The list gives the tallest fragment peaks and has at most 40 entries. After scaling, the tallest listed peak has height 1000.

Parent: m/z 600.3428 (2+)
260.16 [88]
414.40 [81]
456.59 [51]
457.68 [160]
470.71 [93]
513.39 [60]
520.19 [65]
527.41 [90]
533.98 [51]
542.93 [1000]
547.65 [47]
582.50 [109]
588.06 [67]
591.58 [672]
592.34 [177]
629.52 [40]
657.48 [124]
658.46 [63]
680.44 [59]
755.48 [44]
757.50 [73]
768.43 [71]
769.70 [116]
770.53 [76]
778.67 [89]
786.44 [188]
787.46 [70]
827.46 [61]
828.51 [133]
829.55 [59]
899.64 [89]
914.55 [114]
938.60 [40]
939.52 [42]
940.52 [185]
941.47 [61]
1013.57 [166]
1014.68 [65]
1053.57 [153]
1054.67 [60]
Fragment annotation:
- 260.16: y2
- 657.48: y5
- 786.44: y6
- 914.55: y7
- 457.68: y7^2
- 542.93: y9^2
- 680.44: b6
- 827.46: b7
- 940.52: b8
- 470.71: b8^2
- 1053.57: b9
- 527.41: b9^2
- 768.43: y6-H2O
- 414.40: b7^2 or b4
- 591.58: p-H2O^2
- 658.46: y5 M+1
- 787.46: y6 M+1
- 941.47: b8 M+1
- 1054.67: b9 M+1
Likeliest peptide: DGIKEHFILK [0.99]
Modifications: none; Theoretical neutral mass: 1198.6710 Da; Precursor mass error: +0.0 ppm; Bonds covered: 8 of 9; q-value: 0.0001; Protein's organism: Staphylococcus aureus; Order taken from the database: G2-I3

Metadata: The sample material stems from Staphylococcus aureus subsp. aureus str. Newman. Sample conditions: strain: Newman; material: cells; medium: chemically defined medium without methionine; treatment: methionine addition after methionine deprivation; dose: 10 mM methionine; time: 240 min after methionine addition; method: Orbitrap Elite, label-free. Protein cleavage by trypsin. Fragmentation mode: CID. Low-resolution MS/MS; allow 0.5 m/z on fragment masses.